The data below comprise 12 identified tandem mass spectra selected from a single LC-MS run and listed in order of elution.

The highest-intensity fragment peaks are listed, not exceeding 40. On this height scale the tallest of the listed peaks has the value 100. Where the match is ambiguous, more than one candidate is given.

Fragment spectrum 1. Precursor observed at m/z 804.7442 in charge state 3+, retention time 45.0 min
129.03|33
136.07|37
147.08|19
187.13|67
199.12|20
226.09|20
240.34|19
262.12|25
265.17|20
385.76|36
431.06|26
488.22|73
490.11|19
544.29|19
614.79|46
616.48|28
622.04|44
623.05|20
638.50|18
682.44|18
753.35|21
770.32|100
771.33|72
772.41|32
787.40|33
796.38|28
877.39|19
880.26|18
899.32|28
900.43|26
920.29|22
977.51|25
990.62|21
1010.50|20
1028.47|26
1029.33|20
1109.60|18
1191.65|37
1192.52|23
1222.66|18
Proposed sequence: TLQSNSQHVLIYEEPEIQQR
Estimated confidence: very likely
Interpreted peaks: 770.32 = y(6), 187.13 = a(2), 136.07 = Imm-Y, 1191.65 = y(9), 385.76 = y(6)++, 899.32 = y(7), 1028.47 = y(8), 431.06 = y(3), 977.51 = b(9)-H2O, 1192.52 = y(9) isotope, 753.35 = y(6)-NH3, 1010.50 = y(8)-H2O, 1029.33 = y(8) isotope, 544.29 = y(4) or b(5)

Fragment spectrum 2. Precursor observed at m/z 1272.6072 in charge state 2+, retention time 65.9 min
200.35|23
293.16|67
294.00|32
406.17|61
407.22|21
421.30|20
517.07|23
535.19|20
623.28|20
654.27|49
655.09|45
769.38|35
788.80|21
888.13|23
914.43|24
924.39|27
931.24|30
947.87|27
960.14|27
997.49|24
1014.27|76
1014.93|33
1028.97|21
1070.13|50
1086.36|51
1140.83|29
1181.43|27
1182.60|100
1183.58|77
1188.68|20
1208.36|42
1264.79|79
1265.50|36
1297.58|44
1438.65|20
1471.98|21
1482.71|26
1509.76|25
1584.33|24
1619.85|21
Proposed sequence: YEIINQNGCLVDGKLDDSSSAFR
Estimated confidence: very likely
Interpreted peaks: 1182.60 = y(11), 1183.58 = y(11) isotope, 293.16 = b(2), 406.17 = b(3), 1070.13 = y(20)++, 654.27 = y(6), 1297.58 = y(12), 769.38 = y(7), 1509.76 = y(14), 997.49 = y(9), 914.43 = b(8)-H2O, 407.22 = b(3) isotope

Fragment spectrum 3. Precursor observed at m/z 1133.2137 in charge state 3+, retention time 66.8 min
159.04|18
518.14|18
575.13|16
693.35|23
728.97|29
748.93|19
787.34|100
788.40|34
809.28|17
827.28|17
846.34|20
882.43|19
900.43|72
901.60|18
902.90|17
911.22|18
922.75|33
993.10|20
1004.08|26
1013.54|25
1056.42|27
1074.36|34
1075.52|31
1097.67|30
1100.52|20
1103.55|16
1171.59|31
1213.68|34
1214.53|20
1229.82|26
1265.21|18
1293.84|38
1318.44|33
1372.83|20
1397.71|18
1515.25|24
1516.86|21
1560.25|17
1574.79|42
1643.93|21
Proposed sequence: DM[Oxidation]TGPGGAAATGAPGIVGGTVGAGSSANAQLPTAGNAEK
Estimated confidence: very likely
Interpreted peaks: 787.34 = y(8), 900.43 = y(9), 1074.36 = b(13), 1213.68 = y(12), 788.40 = y(8) isotope, 922.75 = y(20)++, 1171.59 = b(14), 1056.42 = b(13)-H2O, 1643.93 = y(18), 1214.53 = y(12) isotope, 882.43 = y(9)-H2O, 518.14 = y(5) or b(5), 901.60 = y(9) isotope, 827.28 = b(10)-H2O, 575.13 = b(6)

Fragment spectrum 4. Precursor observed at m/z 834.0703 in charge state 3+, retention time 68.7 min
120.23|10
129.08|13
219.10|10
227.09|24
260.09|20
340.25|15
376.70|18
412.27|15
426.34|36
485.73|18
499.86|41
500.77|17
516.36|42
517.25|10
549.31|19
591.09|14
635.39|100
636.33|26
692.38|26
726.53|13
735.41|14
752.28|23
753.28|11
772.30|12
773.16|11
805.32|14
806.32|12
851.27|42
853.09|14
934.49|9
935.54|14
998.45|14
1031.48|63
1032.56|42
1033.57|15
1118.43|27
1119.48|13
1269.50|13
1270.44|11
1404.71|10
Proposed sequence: SQDHFHVFVGDLSPEITTDDIK
Estimated confidence: near certain
Interpreted peaks: 635.39 = b(11)++, 1031.48 = y(9), 1032.56 = y(9) isotope, 851.27 = b(7), 516.36 = y(9)++, 499.86 = b(8)++, 426.34 = b(7)++, 1118.43 = y(10), 752.28 = b(6) or y(14)++, 260.09 = y(2), 549.31 = b(9)++, 376.70 = b(6)++, 998.45 = b(8), 805.32 = y(7), 591.09 = y(5), 735.41 = b(13)++, 1119.48 = y(10) isotope, 1269.50 = b(11), 129.08 = y(1)-H2O, 1270.44 = b(11) isotope, 934.49 = y(8) or y(17)-H2O++

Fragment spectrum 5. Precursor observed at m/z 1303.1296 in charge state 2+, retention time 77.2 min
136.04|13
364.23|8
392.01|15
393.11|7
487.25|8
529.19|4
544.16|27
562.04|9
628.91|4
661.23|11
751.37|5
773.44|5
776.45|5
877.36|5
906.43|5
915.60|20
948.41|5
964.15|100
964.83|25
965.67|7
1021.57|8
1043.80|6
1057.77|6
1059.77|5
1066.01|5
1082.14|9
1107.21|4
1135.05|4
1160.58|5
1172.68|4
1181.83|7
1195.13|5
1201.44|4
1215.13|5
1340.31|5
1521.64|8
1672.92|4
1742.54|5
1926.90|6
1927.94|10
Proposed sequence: [Acetyl]-ADYSTVPPPSSGAGVNDAFKDALQR
Estimated confidence: very likely
Interpreted peaks: 964.15 = y(19)++, 915.60 = y(18)++, 392.01 = b(3), 136.04 = Imm-Y, 661.23 = b(6)-H2O, 562.04 = b(5)-H2O, 364.23 = a(3), 487.25 = y(4), 1926.90 = y(19), 948.41 = y(8), 906.43 = y(18)-H2O++, 776.45 = b(7), 877.36 = y(7), 1160.58 = y(10)-NH3, 1201.44 = b(12)

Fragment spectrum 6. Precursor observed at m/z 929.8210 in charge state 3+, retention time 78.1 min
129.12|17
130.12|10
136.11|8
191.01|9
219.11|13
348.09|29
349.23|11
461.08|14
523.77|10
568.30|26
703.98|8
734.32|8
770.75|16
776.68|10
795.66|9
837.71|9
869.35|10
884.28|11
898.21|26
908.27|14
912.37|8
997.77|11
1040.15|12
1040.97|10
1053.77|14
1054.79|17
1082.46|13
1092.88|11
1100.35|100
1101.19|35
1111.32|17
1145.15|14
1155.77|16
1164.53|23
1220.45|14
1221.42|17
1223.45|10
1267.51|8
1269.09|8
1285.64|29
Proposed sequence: SMELQPSILREISEEHNLLPQPAR
Estimated confidence: very likely
Interpreted peaks: 1100.35 = y(19)++, 1285.64 = y(11)-H2O or y(22)++, 348.09 = b(3), 568.30 = y(5), 1164.53 = y(20)++, 1155.77 = b(10) or y(20)-NH3++, 908.27 = y(8), 1220.45 = y(21)++, 461.08 = b(4), 219.11 = b(2), 997.77 = b(17)++, 869.35 = b(8)-NH3, 1223.45 = b(21)++, 776.68 = y(20)+++, 191.01 = a(2), 1267.51 = b(11)-NH3

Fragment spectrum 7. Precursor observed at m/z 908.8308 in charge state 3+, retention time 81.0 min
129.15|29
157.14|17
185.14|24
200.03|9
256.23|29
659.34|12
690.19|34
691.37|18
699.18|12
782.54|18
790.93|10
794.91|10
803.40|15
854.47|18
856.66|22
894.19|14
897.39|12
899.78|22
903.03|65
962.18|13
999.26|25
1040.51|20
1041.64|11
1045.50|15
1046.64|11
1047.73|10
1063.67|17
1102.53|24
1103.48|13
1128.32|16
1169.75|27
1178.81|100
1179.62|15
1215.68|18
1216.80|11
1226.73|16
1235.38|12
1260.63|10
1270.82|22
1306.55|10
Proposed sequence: LAAITEEGVERQVILGNQLPRFPSS
Estimated confidence: near certain
Interpreted peaks: 1178.81 = y(21)++, 903.03 = precursor-H2O+++, 690.19 = y(6) or b(13)-H2O++, 256.23 = b(3), 1169.75 = b(11) or y(21)-H2O++, 999.26 = y(18)++, 185.14 = b(2), 1102.53 = y(10), 856.66 = y(15)++, 1270.82 = y(23)++, 1215.68 = y(11), 1063.67 = y(19)++, 157.14 = a(2), 1128.32 = y(20)++, 1045.50 = y(9), 803.40 = y(7), 1103.48 = y(10) isotope, 897.39 = b(17)++, 699.18 = b(13)++, 1235.38 = y(22)++, 1216.80 = y(11) isotope, 1046.64 = y(9) isotope, 1306.55 = y(24)++

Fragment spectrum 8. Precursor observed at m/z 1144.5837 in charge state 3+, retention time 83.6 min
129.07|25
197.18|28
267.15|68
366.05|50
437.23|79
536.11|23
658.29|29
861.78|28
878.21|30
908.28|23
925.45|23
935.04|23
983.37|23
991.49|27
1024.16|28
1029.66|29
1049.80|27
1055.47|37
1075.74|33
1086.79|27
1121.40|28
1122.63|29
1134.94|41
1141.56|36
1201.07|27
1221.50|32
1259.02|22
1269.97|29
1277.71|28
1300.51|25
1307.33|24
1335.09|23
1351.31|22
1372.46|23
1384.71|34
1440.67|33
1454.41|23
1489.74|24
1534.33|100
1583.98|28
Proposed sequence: [Acetyl]-SHVAVENVLSLDQQFAGLDLNSADAHGAGIKGR
Estimated confidence: very likely
Interpreted peaks: 437.23 = b(4), 267.15 = b(2), 366.05 = b(3), 1384.71 = y(27)++, 1221.50 = y(24)++, 878.21 = b(8), 1122.63 = y(12)-NH3, 658.29 = y(7), 1277.71 = y(25)++, 861.78 = y(18)++, 1121.40 = y(22)++ or y(12)-H2O, 991.49 = b(9), 1086.79 = b(32)+++, 1489.74 = y(29)-NH3++ or y(29)-H2O++, 536.11 = b(5), 925.45 = b(26)+++

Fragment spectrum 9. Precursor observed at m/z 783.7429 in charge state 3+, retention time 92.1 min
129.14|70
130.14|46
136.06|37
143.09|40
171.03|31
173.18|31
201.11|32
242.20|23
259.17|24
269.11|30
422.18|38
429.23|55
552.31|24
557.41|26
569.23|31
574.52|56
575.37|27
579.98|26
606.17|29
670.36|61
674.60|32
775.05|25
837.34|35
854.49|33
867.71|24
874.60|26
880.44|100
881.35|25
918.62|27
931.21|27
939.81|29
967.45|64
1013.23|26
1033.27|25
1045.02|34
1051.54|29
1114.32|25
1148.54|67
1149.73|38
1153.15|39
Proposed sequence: GLEEKLPSLFSPGNPDVFFQK
Estimated confidence: near certain
Interpreted peaks: 880.44 = y(7), 129.14 = y(1)-H2O, 1148.54 = y(10), 967.45 = b(9), 670.36 = b(6), 574.52 = y(10)++, 429.23 = b(4), 143.09 = a(2), 1149.73 = y(10) isotope, 422.18 = y(3), 854.49 = b(8), 171.03 = b(2), 569.23 = y(4), 1051.54 = y(9), 557.41 = b(5), 775.05 = b(15)-H2O++, 881.35 = y(7) isotope, 552.31 = y(4)-NH3

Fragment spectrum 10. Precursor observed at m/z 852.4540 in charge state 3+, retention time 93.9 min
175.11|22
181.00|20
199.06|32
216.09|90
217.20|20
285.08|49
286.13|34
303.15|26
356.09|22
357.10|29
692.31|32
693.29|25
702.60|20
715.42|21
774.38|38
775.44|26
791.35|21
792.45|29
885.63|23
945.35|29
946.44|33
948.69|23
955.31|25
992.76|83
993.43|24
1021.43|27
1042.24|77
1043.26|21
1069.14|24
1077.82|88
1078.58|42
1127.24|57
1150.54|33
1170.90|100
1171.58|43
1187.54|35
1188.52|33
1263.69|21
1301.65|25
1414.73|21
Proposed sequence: SQSVAVSQLLELINKGNPEPFER
Estimated confidence: very likely
Interpreted peaks: 1170.90 = y(21)++, 216.09 = b(2), 1077.82 = y(19)++, 992.76 = y(17)++, 1042.24 = y(18)++, 1127.24 = y(20)++, 285.08 = b(3)-H2O, 774.38 = y(6), 1187.54 = y(10), 1188.52 = y(10) isotope, 199.06 = b(2)-NH3, 945.35 = y(8), 303.15 = b(3), 175.11 = y(1)

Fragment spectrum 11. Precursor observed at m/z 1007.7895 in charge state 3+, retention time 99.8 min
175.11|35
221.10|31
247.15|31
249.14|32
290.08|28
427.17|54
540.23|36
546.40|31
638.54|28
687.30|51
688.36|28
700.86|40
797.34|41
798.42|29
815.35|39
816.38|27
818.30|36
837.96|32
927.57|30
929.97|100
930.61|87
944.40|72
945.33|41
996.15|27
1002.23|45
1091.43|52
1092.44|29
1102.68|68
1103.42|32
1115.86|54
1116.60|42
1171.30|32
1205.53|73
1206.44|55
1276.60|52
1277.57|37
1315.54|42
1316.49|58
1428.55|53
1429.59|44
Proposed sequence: FTLDCTHPVEDGIMDAANFEQFLHDR
Estimated confidence: near certain
Interpreted peaks: 1205.53 = y(9), 944.40 = y(7), 1102.68 = y(19)++, 1206.44 = y(9) isotope, 427.17 = y(3), 1428.55 = b(13), 1091.43 = y(8), 1276.60 = y(10), 687.30 = y(5), 1429.59 = b(13) isotope, 1315.54 = b(12), 945.33 = y(7) isotope, 797.34 = y(13)++, 815.35 = y(6), 1277.57 = y(10) isotope, 540.23 = y(4), 818.30 = b(7), 175.11 = y(1), 837.96 = b(15)++, 249.14 = b(2), 1171.30 = y(20)++, 546.40 = y(8)++, 221.10 = a(2), 1092.44 = y(8) isotope, 688.36 = y(5) isotope, 290.08 = y(2), 996.15 = y(17)-NH3++

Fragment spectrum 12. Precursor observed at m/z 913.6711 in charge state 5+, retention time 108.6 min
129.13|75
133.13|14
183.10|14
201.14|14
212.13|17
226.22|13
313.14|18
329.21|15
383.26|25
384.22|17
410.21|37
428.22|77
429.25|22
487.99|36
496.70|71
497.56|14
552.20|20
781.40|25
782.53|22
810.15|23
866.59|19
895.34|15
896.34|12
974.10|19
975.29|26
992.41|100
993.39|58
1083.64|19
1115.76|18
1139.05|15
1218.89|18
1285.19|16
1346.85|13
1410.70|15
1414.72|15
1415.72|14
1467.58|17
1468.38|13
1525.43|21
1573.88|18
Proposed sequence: AEKVPGIDPSFVFLQLYHSPFFGDESNKPILVPNTQTFER
Estimated confidence: very likely
Interpreted peaks: 992.41 = y(8), 428.22 = b(4), 496.70 = y(8)++, 993.39 = y(8) isotope, 410.21 = b(4)-H2O, 781.40 = y(6), 429.25 = b(4) isotope, 552.20 = y(4), 1218.89 = y(21)++, 1414.72 = y(12), 895.34 = y(7), 329.21 = b(3), 183.10 = b(2)-H2O, 201.14 = b(2), 1415.72 = y(12) isotope, 226.22 = y(3)++, 1346.85 = b(24)++

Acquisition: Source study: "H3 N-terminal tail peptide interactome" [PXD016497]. This one is from Xenopus laevis. The protein sample was treated with trypsin for digestion. The instrument in this experiment was Orbitrap Fusion; ions were fragmented by HCD. Fragment tolerance: 0.5 m/z.